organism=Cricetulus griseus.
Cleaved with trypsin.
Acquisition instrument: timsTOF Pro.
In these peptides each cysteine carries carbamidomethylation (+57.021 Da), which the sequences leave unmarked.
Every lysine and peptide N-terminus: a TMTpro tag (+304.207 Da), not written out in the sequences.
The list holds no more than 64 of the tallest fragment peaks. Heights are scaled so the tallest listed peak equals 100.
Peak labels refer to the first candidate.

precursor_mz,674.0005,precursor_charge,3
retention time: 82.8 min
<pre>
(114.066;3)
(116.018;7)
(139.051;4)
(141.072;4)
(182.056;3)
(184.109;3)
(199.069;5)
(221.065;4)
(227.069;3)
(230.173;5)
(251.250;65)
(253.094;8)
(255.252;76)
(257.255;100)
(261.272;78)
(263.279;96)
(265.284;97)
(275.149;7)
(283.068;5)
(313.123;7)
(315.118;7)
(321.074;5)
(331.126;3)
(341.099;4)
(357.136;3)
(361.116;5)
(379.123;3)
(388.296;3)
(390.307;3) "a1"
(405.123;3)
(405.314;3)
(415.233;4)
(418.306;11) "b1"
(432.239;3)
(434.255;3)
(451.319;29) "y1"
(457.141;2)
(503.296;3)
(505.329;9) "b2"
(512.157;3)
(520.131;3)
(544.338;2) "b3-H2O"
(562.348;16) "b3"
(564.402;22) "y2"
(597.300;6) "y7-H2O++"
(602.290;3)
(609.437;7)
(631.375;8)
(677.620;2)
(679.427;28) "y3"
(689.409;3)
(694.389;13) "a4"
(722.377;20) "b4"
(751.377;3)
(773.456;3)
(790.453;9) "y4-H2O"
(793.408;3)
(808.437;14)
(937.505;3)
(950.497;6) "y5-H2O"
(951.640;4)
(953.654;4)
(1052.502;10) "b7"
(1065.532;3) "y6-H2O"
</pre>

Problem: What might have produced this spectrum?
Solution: {"LSGCSQDCEDLK": "almost certain"}

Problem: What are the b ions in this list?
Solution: b1, b2, b3, b4 and b7.

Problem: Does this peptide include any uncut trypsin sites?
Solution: None.

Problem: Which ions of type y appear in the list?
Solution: y1, y2 and y3.

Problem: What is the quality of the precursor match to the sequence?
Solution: Compared with the calculated m/z (674.0039), the error amounts to -5.0 ppm.